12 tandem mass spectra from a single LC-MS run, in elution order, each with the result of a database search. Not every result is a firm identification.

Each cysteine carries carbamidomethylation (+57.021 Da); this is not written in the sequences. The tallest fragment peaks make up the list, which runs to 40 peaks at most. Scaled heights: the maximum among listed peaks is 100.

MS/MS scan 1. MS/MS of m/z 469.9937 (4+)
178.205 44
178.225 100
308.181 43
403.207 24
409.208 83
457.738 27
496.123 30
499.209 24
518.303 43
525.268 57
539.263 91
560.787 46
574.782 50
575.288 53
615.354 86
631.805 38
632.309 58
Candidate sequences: {"RGGNRFEPYANPTK[GG]R": "90%"}
Fragment ions:
178.205 44 n/a
178.225 100 n/a
308.181 43 y4++
403.207 24 n/a
409.208 83 b7++
457.738 27 b8++
496.123 30 n/a
499.209 24 n/a
518.303 43 y3
525.268 57 n/a
539.263 91 b9++
560.787 46 n/a
574.782 50 b10++
575.288 53 b10++ isotope
615.354 86 y4
631.805 38 b11++
632.309 58 b11++ isotope

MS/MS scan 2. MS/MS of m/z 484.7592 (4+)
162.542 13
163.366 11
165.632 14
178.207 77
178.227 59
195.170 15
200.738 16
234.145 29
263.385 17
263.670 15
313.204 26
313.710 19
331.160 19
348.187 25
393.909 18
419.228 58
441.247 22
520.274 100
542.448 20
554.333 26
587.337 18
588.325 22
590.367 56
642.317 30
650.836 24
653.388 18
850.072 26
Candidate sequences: {"TPK[GG]IVSGKDYNVTANSK": "90%"}
Fragment ions:
162.542 13 n/a
163.366 11 n/a
165.632 14 n/a
178.207 77 n/a
178.227 59 n/a
195.170 15 n/a
200.738 16 n/a
234.145 29 y2
263.385 17 n/a
263.670 15 n/a
313.204 26 n/a
313.710 19 n/a
331.160 19 y3-NH3
348.187 25 y3
393.909 18 n/a
419.228 58 y4
441.247 22 b3
520.274 100 y5
542.448 20 n/a
554.333 26 b4
587.337 18 n/a
588.325 22 n/a
590.367 56 n/a
642.317 30 y12++
650.836 24 b11-NH3++
653.388 18 n/a
850.072 26 n/a

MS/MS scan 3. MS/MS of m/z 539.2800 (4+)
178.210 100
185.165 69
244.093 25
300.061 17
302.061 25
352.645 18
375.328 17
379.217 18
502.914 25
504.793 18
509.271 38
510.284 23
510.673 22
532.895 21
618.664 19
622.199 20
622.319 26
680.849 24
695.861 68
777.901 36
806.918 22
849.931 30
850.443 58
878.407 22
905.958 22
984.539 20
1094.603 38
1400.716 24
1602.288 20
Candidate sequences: {"LVDQSGPPHEPK[GG]FVYQAK": "90%"}
Fragment ions:
178.210 100 n/a
185.165 69 a2
244.093 25 n/a
300.061 17 n/a
302.061 25 n/a
352.645 18 n/a
375.328 17 n/a
379.217 18 n/a
502.914 25 n/a
504.793 18 n/a
509.271 38 y4
510.284 23 n/a
510.673 22 n/a
532.895 21 n/a
618.664 19 n/a
622.199 20 n/a
622.319 26 n/a
680.849 24 y10++
695.861 68 n/a
777.901 36 y12++
806.918 22 n/a
849.931 30 y14++
850.443 58 n/a
878.407 22 n/a
905.958 22 n/a
984.539 20 n/a
1094.603 38 y8
1400.716 24 n/a
1602.288 20 n/a

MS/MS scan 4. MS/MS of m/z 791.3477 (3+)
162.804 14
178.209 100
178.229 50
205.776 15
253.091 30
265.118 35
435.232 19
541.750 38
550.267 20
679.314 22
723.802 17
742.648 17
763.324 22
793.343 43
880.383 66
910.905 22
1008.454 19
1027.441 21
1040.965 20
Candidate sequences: {"EYK[GG]EAIHDMNFSNEDM[Oxidation]IR": "90%"}
Fragment ions:
162.804 14 n/a
178.209 100 n/a
178.229 50 n/a
205.776 15 n/a
253.091 30 int. HD
265.118 35 a2
435.232 19 y3
541.750 38 b8-H2O++
550.267 20 y4
679.314 22 y5
723.802 17 n/a
742.648 17 n/a
763.324 22 n/a
793.343 43 y6
880.383 66 y7
910.905 22 n/a
1008.454 19 n/a
1027.441 21 y8
1040.965 20 n/a

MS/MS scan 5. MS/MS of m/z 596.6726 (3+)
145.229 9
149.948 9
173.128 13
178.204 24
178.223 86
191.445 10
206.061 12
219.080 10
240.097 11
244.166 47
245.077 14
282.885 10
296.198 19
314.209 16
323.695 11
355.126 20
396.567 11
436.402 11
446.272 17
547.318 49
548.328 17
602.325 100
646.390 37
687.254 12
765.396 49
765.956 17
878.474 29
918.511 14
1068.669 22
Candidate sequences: {"IPTYNTPLK[GG]VTSIAR": "60%", "anything else": "40%"}
Fragment ions:
145.229 9 n/a
149.948 9 n/a
173.128 13 n/a
178.204 24 n/a
178.223 86 n/a
191.445 10 n/a
206.061 12 n/a
219.080 10 n/a
240.097 11 n/a
244.166 47 n/a
245.077 14 n/a
282.885 10 n/a
296.198 19 n/a
314.209 16 n/a
323.695 11 y6++
355.126 20 n/a
396.567 11 n/a
436.402 11 n/a
446.272 17 y4
547.318 49 y5
548.328 17 n/a
602.325 100 n/a
646.390 37 y6
687.254 12 n/a
765.396 49 n/a
765.956 17 n/a
878.474 29 n/a
918.511 14 n/a
1068.669 22 n/a

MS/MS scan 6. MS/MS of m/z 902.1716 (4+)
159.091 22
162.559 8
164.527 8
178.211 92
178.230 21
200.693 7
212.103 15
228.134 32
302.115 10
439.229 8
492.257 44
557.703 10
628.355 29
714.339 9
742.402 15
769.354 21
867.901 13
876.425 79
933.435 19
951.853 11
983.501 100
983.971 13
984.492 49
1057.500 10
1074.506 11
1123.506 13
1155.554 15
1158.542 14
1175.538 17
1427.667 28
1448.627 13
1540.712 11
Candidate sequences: {"LNVFKNDQDTWDYTNPNLSGQGDPGSNPNK[GG]R": "90%"}
Fragment ions:
159.091 22 W immonium
162.559 8 n/a
164.527 8 n/a
178.211 92 n/a
178.230 21 n/a
200.693 7 n/a
212.103 15 int. NP
228.134 32 b2
302.115 10 int. WD
439.229 8 int. NPNL
492.257 44 y8++
557.703 10 n/a
628.355 29 y4
714.339 9 y13++
742.402 15 y5
769.354 21 n/a
867.901 13 n/a
876.425 79 y16++
933.435 19 n/a
951.853 11 n/a
983.501 100 y8
983.971 13 y18++
984.492 49 n/a
1057.500 10 b9-NH3
1074.506 11 n/a
1123.506 13 n/a
1155.554 15 y10
1158.542 14 b10-NH3
1175.538 17 n/a
1427.667 28 y13
1448.627 13 n/a
1540.712 11 n/a

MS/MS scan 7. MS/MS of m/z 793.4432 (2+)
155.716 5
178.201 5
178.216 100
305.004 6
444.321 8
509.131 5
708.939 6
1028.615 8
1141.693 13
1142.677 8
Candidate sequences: {"EDSILDQK[GG]VALLK": "90%"}
Fragment ions:
155.716 5 n/a
178.201 5 n/a
178.216 100 n/a
305.004 6 n/a
444.321 8 y4
509.131 5 n/a
708.939 6 n/a
1028.615 8 y8
1141.693 13 y9
1142.677 8 n/a

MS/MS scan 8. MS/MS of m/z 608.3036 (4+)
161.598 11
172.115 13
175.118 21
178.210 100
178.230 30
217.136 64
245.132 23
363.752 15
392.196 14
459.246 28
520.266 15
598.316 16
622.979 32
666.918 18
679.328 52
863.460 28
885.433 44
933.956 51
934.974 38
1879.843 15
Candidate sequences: {"MLFATPPSSTYEK[GG]ALGYFHR": "90%"}
Fragment ions:
161.598 11 n/a
172.115 13 n/a
175.118 21 y1
178.210 100 n/a
178.230 30 n/a
217.136 64 a2
245.132 23 b2
363.752 15 n/a
392.196 14 b3
459.246 28 y3
520.266 15 n/a
598.316 16 n/a
622.979 32 y15+++
666.918 18 n/a
679.328 52 y5
863.460 28 y7
885.433 44 y14++
933.956 51 y15++
934.974 38 n/a
1879.843 15 n/a

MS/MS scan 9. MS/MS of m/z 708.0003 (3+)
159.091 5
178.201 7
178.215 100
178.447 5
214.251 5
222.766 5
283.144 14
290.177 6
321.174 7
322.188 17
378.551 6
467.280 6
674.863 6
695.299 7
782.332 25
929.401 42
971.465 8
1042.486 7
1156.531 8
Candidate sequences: {"YFGDK[GG]IQNIFSEEDFR": "90%"}
Fragment ions:
159.091 5 n/a
178.201 7 n/a
178.215 100 n/a
178.447 5 n/a
214.251 5 n/a
222.766 5 n/a
283.144 14 a2
290.177 6 n/a
321.174 7 n/a
322.188 17 y2
378.551 6 n/a
467.280 6 n/a
674.863 6 n/a
695.299 7 y5
782.332 25 y6
929.401 42 y7
971.465 8 n/a
1042.486 7 y8
1156.531 8 y9

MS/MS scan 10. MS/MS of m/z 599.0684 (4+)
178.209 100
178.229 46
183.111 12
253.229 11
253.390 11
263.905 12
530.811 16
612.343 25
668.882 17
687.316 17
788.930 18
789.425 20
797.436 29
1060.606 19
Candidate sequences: {"NMAEQIIQEIYSQIQSK[GG]KK": "40%", "NMAEQIIQEIYSQIQSKK[GG]K": "40%", "NMAEQIIQEIYSQIQSKKK[GG]": "5%"}
Fragment ions, assuming the first:
178.209 100 n/a
178.229 46 n/a
183.111 12 n/a
253.229 11 n/a
253.390 11 n/a
263.905 12 n/a
530.811 16 y8++
612.343 25 y9++
668.882 17 y10++
687.316 17 b6
788.930 18 y12-NH3++
789.425 20 y12-NH3++ isotope
797.436 29 y12++
1060.606 19 y8

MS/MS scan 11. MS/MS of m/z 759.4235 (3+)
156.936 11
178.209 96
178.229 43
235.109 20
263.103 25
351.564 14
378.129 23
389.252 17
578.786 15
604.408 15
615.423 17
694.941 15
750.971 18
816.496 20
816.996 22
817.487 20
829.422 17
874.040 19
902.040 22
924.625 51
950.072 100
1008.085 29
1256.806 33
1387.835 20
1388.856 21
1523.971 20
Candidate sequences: {"FDDPGLMLMGFKPLVLLK[GG]K": "95%"}
Fragment ions:
156.936 11 n/a
178.209 96 n/a
178.229 43 n/a
235.109 20 a2
263.103 25 b2
351.564 14 n/a
378.129 23 b3
389.252 17 y2
578.786 15 n/a
604.408 15 n/a
615.423 17 y4
694.941 15 n/a
750.971 18 y12++
816.496 20 y13++
816.996 22 y13++ isotope
817.487 20 n/a
829.422 17 n/a
874.040 19 n/a
902.040 22 n/a
924.625 51 y7
950.072 100 y16++
1008.085 29 n/a
1256.806 33 y10
1387.835 20 y11
1388.856 21 n/a
1523.971 20 n/a

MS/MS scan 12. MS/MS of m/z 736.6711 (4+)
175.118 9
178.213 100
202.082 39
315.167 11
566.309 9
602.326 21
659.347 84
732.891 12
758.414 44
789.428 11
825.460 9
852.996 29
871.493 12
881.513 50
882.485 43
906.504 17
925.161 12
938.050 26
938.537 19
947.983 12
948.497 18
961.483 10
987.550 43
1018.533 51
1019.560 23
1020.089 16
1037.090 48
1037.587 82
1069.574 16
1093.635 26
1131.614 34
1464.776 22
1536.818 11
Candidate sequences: {"KYGPVFTIYLGPWRPVVVLVGQEAVR": "90%"}
Fragment ions:
175.118 9 y1
178.213 100 n/a
202.082 39 n/a
315.167 11 n/a
566.309 9 n/a
602.326 21 y5
659.347 84 y6
732.891 12 n/a
758.414 44 y7
789.428 11 n/a
825.460 9 n/a
852.996 29 y15++
871.493 12 y8
881.513 50 y16++
882.485 43 n/a
906.504 17 b8
925.161 12 n/a
938.050 26 y17++
938.537 19 n/a
947.983 12 n/a
948.497 18 n/a
961.483 10 n/a
987.550 43 b17++
1018.533 51 n/a
1019.560 23 n/a
1020.089 16 n/a
1037.090 48 b18++
1037.587 82 b18++ isotope
1069.574 16 b9
1093.635 26 b19++
1131.614 34 n/a
1464.776 22 n/a
1536.818 11 n/a

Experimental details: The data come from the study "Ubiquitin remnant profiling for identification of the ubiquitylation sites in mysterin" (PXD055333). Organism of origin: Homo sapiens. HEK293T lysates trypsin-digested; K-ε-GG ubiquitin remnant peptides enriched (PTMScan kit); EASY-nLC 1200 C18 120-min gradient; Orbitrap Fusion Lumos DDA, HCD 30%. Sample details: strain: HEK293T; material: cells; genotype: mysterin RING finger and RZ finger mutant (H4014N/H4509A) overexpression; extract: K-ε-GG ubiquitin remnant peptide enrichment. Protein cleavage by trypsin. These are HCD spectra acquired on Orbitrap Fusion Lumos.